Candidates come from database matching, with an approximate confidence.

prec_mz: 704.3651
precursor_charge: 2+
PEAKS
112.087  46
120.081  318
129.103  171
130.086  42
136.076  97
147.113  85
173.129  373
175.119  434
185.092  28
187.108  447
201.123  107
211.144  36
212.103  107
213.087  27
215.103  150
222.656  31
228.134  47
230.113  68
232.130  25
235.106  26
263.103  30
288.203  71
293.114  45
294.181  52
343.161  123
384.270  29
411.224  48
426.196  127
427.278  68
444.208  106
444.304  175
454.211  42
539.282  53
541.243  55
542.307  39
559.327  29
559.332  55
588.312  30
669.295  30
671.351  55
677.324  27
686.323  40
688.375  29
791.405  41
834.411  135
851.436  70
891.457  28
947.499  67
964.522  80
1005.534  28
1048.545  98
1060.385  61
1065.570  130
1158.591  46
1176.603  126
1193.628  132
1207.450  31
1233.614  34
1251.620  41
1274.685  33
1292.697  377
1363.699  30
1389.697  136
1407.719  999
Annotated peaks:
175.119 → y1 +R
444.304 → y3 +IR
559.332 → y4 +D
688.375 → y5 +E
851.436 → y6 +Y
964.522 → y7 +L
1065.570 → y8 +T
1193.628 → y9 +Q
1292.697 → y10 +V
215.103 → b2 +DV
343.161 → b3 +Q
444.208 → b4 +T
1233.614 → b10
427.278 → y3-NH3
542.307 → y4-NH3
671.351 → y5-NH3
834.411 → y6-NH3
947.499 → y7-NH3
1048.545 → y8-NH3
1176.603 → y9-NH3
588.312 → y9-H2O 2+
1274.685 → y10-H2O
426.196 → b4-H2O
539.282 → b5-H2O
187.108 → a2
1407.719 → precursor
212.103 → QT-H2O internal
228.134 → VQ internal
230.113 → QT internal
293.114 → YE internal
112.087 → imm R-NH3
136.076 → imm Y
Proposed sequence: DVQTLYEDIRR
Reliability: confident
Modified residues: none | Formula: C60H98N18O21 | Cleavages seen: 9 of 10 | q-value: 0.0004

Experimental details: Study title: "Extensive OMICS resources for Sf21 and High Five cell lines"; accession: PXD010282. Species listed for the study: Spodoptera frugiperda and Trichoplusia ni. Recorded for this sample: strain: Sf21; material: cells; extract: tryptic peptides, high pH reversed-phase prefractionated; method: MaxQuant Andromeda peak list, HCD FTMS. Digestion protease: trypsin. Fragment peaks have been charge-reduced to 1+ wherever their charge could be determined.